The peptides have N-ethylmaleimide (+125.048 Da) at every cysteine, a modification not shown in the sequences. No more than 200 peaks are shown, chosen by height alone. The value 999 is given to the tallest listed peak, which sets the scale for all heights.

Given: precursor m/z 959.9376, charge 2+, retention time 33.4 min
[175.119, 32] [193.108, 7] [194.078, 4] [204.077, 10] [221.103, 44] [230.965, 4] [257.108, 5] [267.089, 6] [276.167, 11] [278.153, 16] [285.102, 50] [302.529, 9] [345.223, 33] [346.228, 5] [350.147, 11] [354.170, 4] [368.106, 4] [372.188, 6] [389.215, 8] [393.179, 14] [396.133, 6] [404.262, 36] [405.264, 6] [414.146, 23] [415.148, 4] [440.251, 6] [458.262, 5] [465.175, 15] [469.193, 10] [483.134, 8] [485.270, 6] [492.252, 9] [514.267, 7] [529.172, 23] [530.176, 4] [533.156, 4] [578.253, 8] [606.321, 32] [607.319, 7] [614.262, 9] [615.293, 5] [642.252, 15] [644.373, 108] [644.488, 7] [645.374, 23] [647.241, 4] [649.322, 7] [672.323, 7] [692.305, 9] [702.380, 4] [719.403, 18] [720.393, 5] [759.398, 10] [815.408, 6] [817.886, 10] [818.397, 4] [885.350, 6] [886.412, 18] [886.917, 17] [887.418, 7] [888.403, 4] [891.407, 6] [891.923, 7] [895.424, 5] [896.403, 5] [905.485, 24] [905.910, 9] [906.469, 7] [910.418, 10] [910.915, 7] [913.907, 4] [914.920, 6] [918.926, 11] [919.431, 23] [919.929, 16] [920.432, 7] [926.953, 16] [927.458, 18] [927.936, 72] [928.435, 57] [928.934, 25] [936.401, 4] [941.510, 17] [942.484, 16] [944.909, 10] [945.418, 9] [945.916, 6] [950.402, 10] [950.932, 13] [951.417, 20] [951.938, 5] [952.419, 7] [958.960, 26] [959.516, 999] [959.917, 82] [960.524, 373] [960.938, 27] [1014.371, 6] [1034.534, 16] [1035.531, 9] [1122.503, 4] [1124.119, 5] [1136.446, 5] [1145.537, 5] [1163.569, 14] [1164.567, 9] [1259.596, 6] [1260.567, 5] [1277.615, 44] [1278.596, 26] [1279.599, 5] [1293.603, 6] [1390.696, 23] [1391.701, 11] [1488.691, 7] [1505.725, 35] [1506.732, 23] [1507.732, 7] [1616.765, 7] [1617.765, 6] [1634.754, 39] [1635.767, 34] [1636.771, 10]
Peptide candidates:
* M[Oxidation]HEDINEEWISDKTR (confident, 99%)
Molecular formula: C80H123N23O30S
Calculated monoisotopic mass: 1917.8527 Da
Share of listed intensity explained: 30%
Bond coverage: 13 of 14
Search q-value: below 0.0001
From protein: NADH-ubiquinone oxidoreductase 75 kDa subunit, mitochondrial (Ndufs1, Q66HF1)
Location: 277-291
Protein's organism: Rattus norvegicus
Neutral mass: 1917.861 Da
Residues the ladder does not order: S11-D12
Fragment matches:
y1	175.119
b2-CH4SO	221.103
a2	257.108
b2-H2O	267.089
y2	276.167
b2	285.102
b3-CH4SO	350.147
b3-H2O	396.133
y3	404.262
y3 isotope	405.264
b3	414.146
b3 isotope	415.148
b4-CH4SO	465.175
b4	529.172
b4 isotope	530.176
b5-CH4SO	578.253
y5	606.321
y5 isotope	607.319
a5	614.262
b5	642.252
b6-CH4SO	692.305
y6-NH3	702.380
y6	719.403
y13++	817.886
y14++	886.412
y14++ isotope	886.917
y14++ 2nd isotope	887.418
y7	905.485
parent-CH4SO++	927.936
parent-CH4SO++ isotope	928.435
parent-CH4SO++ 2nd isotope	928.934
parent-H2O++	950.932
parent-NH3++	951.417
y8	1034.534
y8 isotope	1035.531
y9	1163.569
y9 isotope	1164.567
y10-H2O	1259.596
y10	1277.615
y11	1390.696
y11 isotope	1391.701
y12-NH3	1488.691
y12	1505.725
y12 isotope	1506.732
y12 2nd isotope	1507.732
y13-H2O	1616.765
y13-H2O isotope	1617.765
y13	1634.754
y13 isotope	1635.767
y13 2nd isotope	1636.771

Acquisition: The biological material was derived from Rattus norvegicus. Sample details: material: cardiac mitochondria; treatment: ex vivo ischemia-reperfusion; medium: hyperglycemic Krebs-Henseleit buffer. Digestion protease: trypsin. The data come from Q Exactive HF.